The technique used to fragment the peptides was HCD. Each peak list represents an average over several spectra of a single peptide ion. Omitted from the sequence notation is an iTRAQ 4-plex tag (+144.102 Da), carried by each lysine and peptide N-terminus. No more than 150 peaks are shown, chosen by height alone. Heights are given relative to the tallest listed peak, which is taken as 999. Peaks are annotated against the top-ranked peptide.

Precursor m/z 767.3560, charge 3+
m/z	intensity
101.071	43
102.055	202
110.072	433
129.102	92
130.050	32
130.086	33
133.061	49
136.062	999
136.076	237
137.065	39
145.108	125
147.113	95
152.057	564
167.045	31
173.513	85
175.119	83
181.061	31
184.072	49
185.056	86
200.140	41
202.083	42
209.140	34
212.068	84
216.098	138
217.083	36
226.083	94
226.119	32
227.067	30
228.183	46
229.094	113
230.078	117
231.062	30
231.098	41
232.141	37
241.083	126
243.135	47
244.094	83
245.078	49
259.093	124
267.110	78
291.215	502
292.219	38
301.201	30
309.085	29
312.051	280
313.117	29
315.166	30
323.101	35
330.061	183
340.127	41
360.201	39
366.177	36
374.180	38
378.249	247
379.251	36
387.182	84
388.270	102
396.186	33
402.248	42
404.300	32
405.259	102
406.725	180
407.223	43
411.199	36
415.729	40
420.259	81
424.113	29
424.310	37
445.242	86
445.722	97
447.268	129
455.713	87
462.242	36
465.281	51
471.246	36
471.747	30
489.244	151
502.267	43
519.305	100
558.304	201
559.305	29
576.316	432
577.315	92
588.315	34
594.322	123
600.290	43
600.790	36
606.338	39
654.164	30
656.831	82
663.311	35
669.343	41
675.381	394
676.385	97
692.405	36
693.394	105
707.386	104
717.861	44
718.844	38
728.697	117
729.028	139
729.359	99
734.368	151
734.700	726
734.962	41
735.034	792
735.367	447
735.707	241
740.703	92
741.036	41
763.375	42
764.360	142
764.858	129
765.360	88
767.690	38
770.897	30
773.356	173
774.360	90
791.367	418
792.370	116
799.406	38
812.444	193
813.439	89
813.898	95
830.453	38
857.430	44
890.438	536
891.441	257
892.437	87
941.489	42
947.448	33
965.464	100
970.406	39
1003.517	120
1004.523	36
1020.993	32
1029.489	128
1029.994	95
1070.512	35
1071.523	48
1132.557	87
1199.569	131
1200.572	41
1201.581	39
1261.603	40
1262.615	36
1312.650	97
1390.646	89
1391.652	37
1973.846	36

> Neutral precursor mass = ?
A neutral mass of 2299.046 Da follows from (m/z − 1.00728) × 3.

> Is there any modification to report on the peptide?
Yes (phosphorylation on S15).

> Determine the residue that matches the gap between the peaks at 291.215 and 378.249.
Gap of 87.034 observed, consistent with residue mass 87.032 for serine (S).

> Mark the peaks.
y1 +K = 291.215, y2 +S = 378.249, y5 +VES[+79.9663] = 773.356, y5 2+ = 387.182, y6 2+ +H = 455.713, b1 +S = 232.141, b2 +Q = 360.201, b3 +E = 489.244, b5 +SS = 663.311, b6 +Q = 791.367, b7 +V = 890.438, b8 +I = 1003.517, b9 +E = 1132.557, b10 +E = 1261.603, b11 +E = 1390.646, b12 2+ +H = 764.360, b13 2+ +V = 813.898, y3-H3PO4 = 447.268, y4-H3PO4 = 576.316, y5-H3PO4 = 675.381, y6-H3PO4 = 812.444, y6-H3PO4 2+ = 406.725, y7-H3PO4 = 941.489, y8-H3PO4 = 1070.512, y9-H3PO4 = 1199.569, y9-H3PO4 2+ = 600.290, y10-H3PO4 = 1312.650, y10-H3PO4 2+ = 656.831, y14-H3PO4 2+ = 857.430, a6 = 763.375, precursor-H3PO4 3+ = 734.700, internal-SQ = 216.098, internal-ES = 217.083, internal-EE-CO = 231.098, internal-EE-H2O = 241.083, internal-IE = 243.135, internal-EE = 259.093, internal-EH = 267.110, internal-SQV = 315.166, internal-EHV = 366.177, internal-VIEE = 471.246, Q immonium = 101.071, E immonium = 102.055, H immonium = 110.072, tag ion = 145.108, y1 M+1 = 292.219, y2 M+1 = 379.251, y6-H3PO4 2+ M+1 = 407.223, y4-H3PO4 M+1 = 577.315, y9-H3PO4 2+ M+1 = 600.790, y5-H3PO4 M+1 = 676.385, precursor-H3PO4 3+ M+1 = 735.034, precursor-H3PO4 3+ M+2 = 735.367, precursor-H3PO4 3+ M+3 = 735.707, b12 2+ M+1 = 764.858, b12 2+ M+2 = 765.360, y5 M+1 = 774.360, b6 M+1 = 792.370, y6-H3PO4 M+1 = 813.439, b7 M+1 = 891.441, b7 M+2 = 892.437, b8 M+1 = 1004.523, y9-H3PO4 M+1 = 1200.572, y9-H3PO4 M+2 = 1201.581, b10 M+1 = 1262.615, b11 M+1 = 1391.652

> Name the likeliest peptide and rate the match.
SQESSQVIEEEHVES[+79.9663]SK - 98%